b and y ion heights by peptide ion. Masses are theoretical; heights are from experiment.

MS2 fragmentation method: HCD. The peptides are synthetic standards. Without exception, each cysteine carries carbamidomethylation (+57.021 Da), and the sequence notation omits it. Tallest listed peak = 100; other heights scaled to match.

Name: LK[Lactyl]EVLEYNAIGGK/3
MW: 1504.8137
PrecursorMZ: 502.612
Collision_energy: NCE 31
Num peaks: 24
131.0815 4 y3²⁺
147.1128 84 y1
204.1343 15 y2
222.1286 2 b3²⁺
223.1421 96 y5²⁺
261.1557 91 y3
280.1635 13 y6²⁺
314.2074 24 b2
328.2049 3 b5²⁺
374.2398 39 y4
392.7262 22 b6²⁺
443.2500 58 b3
445.2769 100 y5
474.2578 16 b7²⁺
542.3184 67 b4
559.3198 83 y6
623.3399 32 b10²⁺
655.4025 11 b5
722.3832 16 y7
784.4451 11 b6
851.4258 19 y8
947.5084 4 b7
964.5098 48 y9
1132.5885 1 b9

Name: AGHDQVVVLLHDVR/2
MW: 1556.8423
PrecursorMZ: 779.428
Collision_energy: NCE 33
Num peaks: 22
175.1190 23 y1
266.1248 36 b3
274.1874 100 y2
381.1517 45 b4
389.2143 9 y3
509.2103 41 b5
526.2732 21 y4
608.2787 39 b6
639.3573 21 y5
707.3471 22 b7
715.3992 22 y12²⁺
743.9099 5 y13²⁺
752.4413 34 y6
806.4155 16 b8
851.5098 48 y7
919.4996 11 b9
950.5782 92 y8
1032.5836 7 b10
1049.6466 42 y9
1177.7052 43 y10
1284.6696 11 b12
1292.7321 45 y11

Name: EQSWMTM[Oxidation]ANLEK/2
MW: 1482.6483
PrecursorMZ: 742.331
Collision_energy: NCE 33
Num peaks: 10
147.1128 100 y1
258.1085 63 b2
276.1554 21 y2
345.1405 32 b3
389.2395 16 y3
503.2824 37 y4
574.3195 37 y5
721.3549 26 y6
822.4026 68 y7
953.4431 39 y8

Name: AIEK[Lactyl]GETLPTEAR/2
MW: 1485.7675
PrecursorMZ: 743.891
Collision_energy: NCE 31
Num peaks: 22
175.1190 13 y1
185.1284 39 b2
246.1561 21 y2
314.1711 13 b3
375.1987 5 y3
401.2031 3 b7²⁺
457.7451 1 b8²⁺
476.2463 4 y4
506.2715 1 b9²⁺
514.2871 4 b4
571.3086 3 b5
573.2991 99 y5
686.3832 23 y6
700.3512 7 b6
787.4308 30 y7
801.3989 1 b7
914.4829 11 b8
916.4734 17 y8
973.4949 100 y9
1112.5834 1 b10
1173.6110 31 y10
1302.6536 17 y11

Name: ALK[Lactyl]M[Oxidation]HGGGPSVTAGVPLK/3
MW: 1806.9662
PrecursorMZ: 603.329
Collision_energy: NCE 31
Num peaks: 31
147.1128 41 y1
185.1284 13 b2
260.1969 10 y2
343.2158 8 y7²⁺
357.2496 100 y3
385.2445 9 b3
392.1945 1 b7²⁺
420.7053 10 b8²⁺
456.3181 5 y4
469.2317 8 b9²⁺
512.7477 14 b10²⁺
513.3395 28 y5
584.3766 32 y6
638.8541 9 y14²⁺
648.3243 7 b13²⁺
669.3389 17 b5
676.8350 2 b14²⁺
685.4243 82 y7
712.3718 7 y15²⁺
726.3604 3 b6
783.3818 6 b7
784.4927 21 y8
812.4298 15 y16²⁺
831.4376 1 b17²⁺
840.4033 23 b8
868.9718 1 y17²⁺
871.5247 9 y9
937.4560 4 b9
1024.4880 5 b10
1123.5564 6 b11
1139.6418 4 y13

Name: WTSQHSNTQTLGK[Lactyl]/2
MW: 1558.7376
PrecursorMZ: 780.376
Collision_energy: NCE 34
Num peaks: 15
110.0706 4 imm H
219.1339 45 y1
276.1554 100 y2
288.1343 5 b2
389.2395 13 y3
490.2871 4 y4
640.2838 8 b5
687.3364 6 y12²⁺
727.3158 6 b6
841.3588 5 b7
942.4064 9 b8
1070.4650 8 b9
1171.5127 9 b10
1272.6179 4 y11
1284.5967 4 b11

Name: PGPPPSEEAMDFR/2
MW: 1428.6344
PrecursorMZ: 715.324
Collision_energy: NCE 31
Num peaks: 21
155.0815 100 b2
175.1190 30 y1
252.1343 29 b3
322.1874 97 y2
349.1870 21 b4
541.2346 4 y9²⁺
568.2548 5 y4
589.7610 47 y10²⁺
638.2874 94 y11²⁺
639.2919 2 y5
662.3144 16 b7
666.7981 10 y12²⁺
768.3345 7 y6
862.3941 1 b9
897.3771 5 y7
984.4091 2 y8
993.4346 6 b10
1081.4619 56 y9
1108.4615 9 b11
1178.5146 49 y10
1332.5889 9 y12